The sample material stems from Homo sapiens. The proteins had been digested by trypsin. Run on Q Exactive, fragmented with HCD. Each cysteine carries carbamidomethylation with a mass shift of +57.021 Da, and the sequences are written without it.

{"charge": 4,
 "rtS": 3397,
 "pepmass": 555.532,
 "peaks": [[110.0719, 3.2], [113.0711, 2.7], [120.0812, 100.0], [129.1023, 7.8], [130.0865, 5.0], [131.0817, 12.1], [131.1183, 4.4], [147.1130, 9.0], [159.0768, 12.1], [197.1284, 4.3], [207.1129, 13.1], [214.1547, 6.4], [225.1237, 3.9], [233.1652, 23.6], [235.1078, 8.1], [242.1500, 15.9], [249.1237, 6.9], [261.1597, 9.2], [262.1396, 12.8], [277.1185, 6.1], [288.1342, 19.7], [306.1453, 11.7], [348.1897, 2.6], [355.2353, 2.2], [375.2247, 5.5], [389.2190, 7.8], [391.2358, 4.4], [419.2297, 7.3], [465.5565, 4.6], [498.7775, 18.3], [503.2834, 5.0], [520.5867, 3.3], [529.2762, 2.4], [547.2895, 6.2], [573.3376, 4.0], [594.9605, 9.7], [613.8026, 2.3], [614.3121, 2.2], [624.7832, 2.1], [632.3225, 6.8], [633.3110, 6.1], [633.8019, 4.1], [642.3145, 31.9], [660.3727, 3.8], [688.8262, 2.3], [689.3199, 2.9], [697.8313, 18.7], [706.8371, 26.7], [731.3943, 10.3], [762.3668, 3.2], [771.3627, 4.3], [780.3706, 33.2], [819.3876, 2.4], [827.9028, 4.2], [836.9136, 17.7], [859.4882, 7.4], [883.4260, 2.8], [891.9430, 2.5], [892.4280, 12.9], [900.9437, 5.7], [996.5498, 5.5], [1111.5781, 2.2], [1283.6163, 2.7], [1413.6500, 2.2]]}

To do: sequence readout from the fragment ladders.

Charge 4+ and m/z 555.532 put the neutral mass of the precursor at 2218.099 Da.

Start at 19.018 (water plus a proton) and follow the y series from the C-terminus:
y1 147.1130: +128.0952 = K
y2 262.1396: +115.0266 = D
y3 375.2247: +113.0851 = L/I
y4 503.2834: +128.0587 = Q
y5 632.3225: +129.0391 = E
y6 731.3943: +99.0718 = V
y7 859.4882: +128.0939 = K
y8 996.5498: +137.0616 = H
y9 1111.5781: +115.0283 = D
y11 1283.6163: +172.0382 = a gap (could be D + G, in either order)
End of the y ladder to MH+: 935.49 = a gap (residues unknown)

Take a proton (1.007) as the start and read the b series from the N-terminus:
b2 159.0768: +158.0695 = a gap (could be A + S, or G + T, in either order)
b3 306.1453: +147.0685 = F
b4 419.2297: +113.0844 = L/I
b5 547.2895: +128.0598 = Q
b6 660.3727: +113.0832 = L/I

From b 660.3727, y 1283.6163 and the neutral mass: 276.12 = a gap (could be E + F, in either order)

Partial sequence: <158.0695>FLQL<276.12><172.0382>DHKVEQLDK. L stands for leucine or isoleucine, which have the same mass.

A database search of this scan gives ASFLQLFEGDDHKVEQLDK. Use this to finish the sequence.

- AS: calculated 158.069, observed 158.0695
- FE: calculated 276.111, observed 276.12
- GD: calculated 172.048, observed 172.0382
Calculated mass 2218.091 Da; observed 2218.099 Da.

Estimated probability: 99%
Peak assignments: 120.0812 imm(F), 780.3706 y13++, 642.3145 y11++, 706.8371 y12++, 233.1652 internal FL-CO, 288.1342 b3-H2O, 697.8313 y12-H2O++, 498.7775 y8++, 836.9136 y14++, 242.1500 internal LQ, 207.1129 internal SF-CO, 892.4280 y15-NH3++, 262.1396 y2, 131.0817 a2, 159.0768 b2, 306.1453 b3, 731.3943 y6, 261.1597 internal FL, 147.1130 y1, 235.1078 internal SF, 389.2190 internal FLQ, 129.1023 y1-H2O, 859.4882 y7, 419.2297 b4, 249.1237 internal FE-CO, 632.3225 y5, 214.1547 internal LQ-CO, 547.2895 b5, 633.3110 y11-H2O++, 277.1185 internal FE, 900.9437 y15++, 996.5498 y8, 375.2247 y3, 503.2834 y4, 130.0865 y1-NH3, 391.2358 a4, 771.3627 y13-H2O++, 827.9028 y14-H2O++, 633.8019 y11-NH3++, 660.3727 b6, 520.5867 y13+++, 110.0719 imm(H), 1283.6163 y11, 348.1897 internal SFL, 891.9430 y15-H2O++, 529.2762 b5-H2O, 613.8026 y10++, 614.3121 y5-H2O, 355.2353 internal LQL, 1111.5781 y9